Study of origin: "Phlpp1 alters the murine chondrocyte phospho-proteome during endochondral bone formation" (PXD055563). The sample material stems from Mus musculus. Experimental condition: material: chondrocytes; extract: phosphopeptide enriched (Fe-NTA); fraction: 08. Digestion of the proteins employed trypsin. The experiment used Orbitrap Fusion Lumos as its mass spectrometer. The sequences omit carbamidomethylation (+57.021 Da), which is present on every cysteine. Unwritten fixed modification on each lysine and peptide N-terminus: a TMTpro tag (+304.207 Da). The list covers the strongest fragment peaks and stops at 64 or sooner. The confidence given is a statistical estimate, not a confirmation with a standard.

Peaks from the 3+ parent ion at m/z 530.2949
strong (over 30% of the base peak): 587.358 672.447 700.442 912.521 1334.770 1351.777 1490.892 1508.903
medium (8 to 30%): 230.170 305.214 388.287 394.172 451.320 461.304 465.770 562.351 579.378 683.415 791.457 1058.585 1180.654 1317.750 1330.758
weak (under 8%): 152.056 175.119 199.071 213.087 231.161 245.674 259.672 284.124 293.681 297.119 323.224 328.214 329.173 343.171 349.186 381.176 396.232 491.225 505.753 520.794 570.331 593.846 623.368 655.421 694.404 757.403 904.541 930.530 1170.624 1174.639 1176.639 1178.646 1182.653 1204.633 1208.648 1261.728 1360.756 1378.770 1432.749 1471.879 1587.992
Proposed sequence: RGS[Phospho]LPDQK [very strong]
Chemical formula: C53[13C]14H116N15[15N]4O22P | Calculated monoisotopic mass: 1587.8631 Da | Mass error: -0.1 ppm | Backbone bonds with an ion: 7 of 7 | Source protein: F-box only protein 42 (Fbxo42, Q6PDJ6) | Protein positions: 486-493 | Taxon: Mus musculus
Ion assignments: 451.320 = y1 +K | 579.378 = y2 +Q | 694.404 = y3 +D | 791.457 = y4 +P | 396.232 = y4^2 | 904.541 = y5 +L | 231.161 = b1^2 +R | 259.672 = b2^2 +G | 343.171 = b3^2 +S[Phospho] | 505.753 = b6^2 +LPD | 562.351 = y2-NH3 | 587.358 = b3-H3PO4 | 700.442 = b4-H3PO4 | 912.521 = b6-H3PO4 | 520.794 = b7-H3PO4^2 | 305.214 = intact tag